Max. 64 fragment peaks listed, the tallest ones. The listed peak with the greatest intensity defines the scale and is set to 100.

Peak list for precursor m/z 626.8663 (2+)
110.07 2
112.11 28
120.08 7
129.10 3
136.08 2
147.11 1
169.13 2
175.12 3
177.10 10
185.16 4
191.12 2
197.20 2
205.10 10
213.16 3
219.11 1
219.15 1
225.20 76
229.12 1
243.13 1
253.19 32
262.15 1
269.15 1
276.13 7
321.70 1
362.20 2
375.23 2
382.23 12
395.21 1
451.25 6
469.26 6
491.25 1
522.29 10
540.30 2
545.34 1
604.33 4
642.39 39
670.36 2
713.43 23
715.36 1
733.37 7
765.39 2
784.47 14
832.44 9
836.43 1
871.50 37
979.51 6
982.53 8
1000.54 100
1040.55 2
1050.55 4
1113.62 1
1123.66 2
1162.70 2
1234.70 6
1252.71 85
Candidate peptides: {"(+26)-LIESAAPGIISR": 0.85}
Mods: an acetaldehyde adduct on the N-terminus
Theoretical neutral mass: 1251.7187 Da
Precursor mass error: -0.5 ppm
Matched intensity: 67%
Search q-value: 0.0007
Precursor neutral mass: 1251.718 Da
Order not shown by the fragments: G8-I9
Matched peaks:
110.07 2 unassigned
112.11 28 a1
120.08 7 unassigned
129.10 3 unassigned
136.08 2 unassigned
147.11 1 unassigned
169.13 2 unassigned
175.12 3 y1
177.10 10 unassigned
185.16 4 unassigned
191.12 2 unassigned
197.20 2 unassigned
205.10 10 unassigned
213.16 3 unassigned
219.11 1 unassigned
219.15 1 unassigned
225.20 76 a2
229.12 1 unassigned
243.13 1 internal IE
253.19 32 b2
262.15 1 y2
269.15 1 unassigned
276.13 7 unassigned
321.70 1 y6 2+
362.20 2 unassigned
375.23 2 y3
382.23 12 b3
395.21 1 unassigned
451.25 6 b4-H2O
469.26 6 b4
491.25 1 unassigned
522.29 10 b5-H2O
540.30 2 b5
545.34 1 y5
604.33 4 unassigned
642.39 39 y6
670.36 2 unassigned
713.43 23 y7
715.36 1 unassigned
733.37 7 unassigned
765.39 2 unassigned
784.47 14 y8
832.44 9 unassigned
836.43 1 unassigned
871.50 37 y9
979.51 6 unassigned
982.53 8 y10-H2O
1000.54 100 y10
1040.55 2 unassigned
1050.55 4 unassigned
1113.62 1 y11
1123.66 2 unassigned
1162.70 2 unassigned
1234.70 6 unassigned
1252.71 85 unassigned

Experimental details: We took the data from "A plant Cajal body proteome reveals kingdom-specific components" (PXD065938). Organism: Nicotiana benthamiana. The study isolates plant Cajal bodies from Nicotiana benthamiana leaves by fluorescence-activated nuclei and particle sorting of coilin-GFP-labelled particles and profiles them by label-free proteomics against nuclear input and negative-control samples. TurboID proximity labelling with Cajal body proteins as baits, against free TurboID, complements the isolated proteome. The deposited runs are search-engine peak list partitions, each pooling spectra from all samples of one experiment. Proteolysis was carried out with trypsin. The peak lists were processed by MaxQuant, which moves fragments of known charge to their 1+ m/z.